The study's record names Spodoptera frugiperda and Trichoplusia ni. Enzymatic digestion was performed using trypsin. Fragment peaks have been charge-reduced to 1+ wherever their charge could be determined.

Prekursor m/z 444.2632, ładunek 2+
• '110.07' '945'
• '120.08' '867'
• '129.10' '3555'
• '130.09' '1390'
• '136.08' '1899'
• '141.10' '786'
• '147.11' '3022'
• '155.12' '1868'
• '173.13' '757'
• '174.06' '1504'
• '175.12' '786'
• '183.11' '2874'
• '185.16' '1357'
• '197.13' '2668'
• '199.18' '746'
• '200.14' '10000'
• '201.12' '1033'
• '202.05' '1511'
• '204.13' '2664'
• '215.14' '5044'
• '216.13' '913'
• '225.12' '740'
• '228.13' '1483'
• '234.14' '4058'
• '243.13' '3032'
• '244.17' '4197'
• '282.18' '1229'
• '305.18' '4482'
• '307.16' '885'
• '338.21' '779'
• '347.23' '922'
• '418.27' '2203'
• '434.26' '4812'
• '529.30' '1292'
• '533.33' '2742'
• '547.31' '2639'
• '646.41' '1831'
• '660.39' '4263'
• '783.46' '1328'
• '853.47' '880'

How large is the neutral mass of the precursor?
From (m/z − 1.00728) × 2 we get 886.512 Da.

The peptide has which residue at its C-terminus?
K, lysine.

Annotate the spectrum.
y1 +K at 147.11; y2 +G at 204.13; y3 +T at 305.18; y4 +L at 418.27; y5 +E at 547.31; y6 +L at 660.39; b2 +NL at 228.13; y1-H2O at 129.10; y1-NH3 at 130.09; y4-NH3++ at 201.12; y5-H2O at 529.30; a2 at 200.14

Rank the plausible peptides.
NLLELTGK
P(correct): 0.99
Next best: none found

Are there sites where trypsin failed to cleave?
No.

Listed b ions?
b2.

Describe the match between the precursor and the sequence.
Since the calculated m/z is 444.2635, the error works out to -0.6 ppm.

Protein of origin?
Geranylgeranyl transferase type-2 subunit alpha (SFRICE_003223, A0A2H1VLJ4, Spodoptera frugiperda), residues 47 to 54; number of other genes with the same peptide: 1.